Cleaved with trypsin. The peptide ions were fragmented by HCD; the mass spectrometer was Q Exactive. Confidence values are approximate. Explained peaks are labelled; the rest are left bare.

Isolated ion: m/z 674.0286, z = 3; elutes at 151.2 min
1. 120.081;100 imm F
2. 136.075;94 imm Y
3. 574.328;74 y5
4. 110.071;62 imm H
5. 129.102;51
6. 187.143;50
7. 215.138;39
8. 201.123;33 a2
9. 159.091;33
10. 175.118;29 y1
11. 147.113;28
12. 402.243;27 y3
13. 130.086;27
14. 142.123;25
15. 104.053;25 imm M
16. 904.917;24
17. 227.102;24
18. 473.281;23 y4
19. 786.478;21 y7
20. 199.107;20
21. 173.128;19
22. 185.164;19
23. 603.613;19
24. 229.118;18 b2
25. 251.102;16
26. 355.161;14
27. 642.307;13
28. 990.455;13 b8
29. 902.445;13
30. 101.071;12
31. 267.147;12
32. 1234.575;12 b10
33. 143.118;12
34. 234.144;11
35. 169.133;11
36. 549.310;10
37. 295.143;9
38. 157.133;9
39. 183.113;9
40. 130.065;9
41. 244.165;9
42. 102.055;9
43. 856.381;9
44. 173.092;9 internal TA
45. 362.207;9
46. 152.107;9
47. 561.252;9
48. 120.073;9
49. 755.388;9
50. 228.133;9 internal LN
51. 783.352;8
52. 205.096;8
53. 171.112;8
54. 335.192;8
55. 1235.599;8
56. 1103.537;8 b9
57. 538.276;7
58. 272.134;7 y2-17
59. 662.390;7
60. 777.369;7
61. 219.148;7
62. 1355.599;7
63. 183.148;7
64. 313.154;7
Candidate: IDYFLHNSLMLVTALNR
Confidence: 99%
Elemental formula: C92H146N24O25S; Mass error: +1.4 ppm; Intensity explained: 45%; Bond coverage: 8 of 16; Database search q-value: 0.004; Residues the ladder does not order: I1-D2, Y3-S8, L11-V12, L15-N16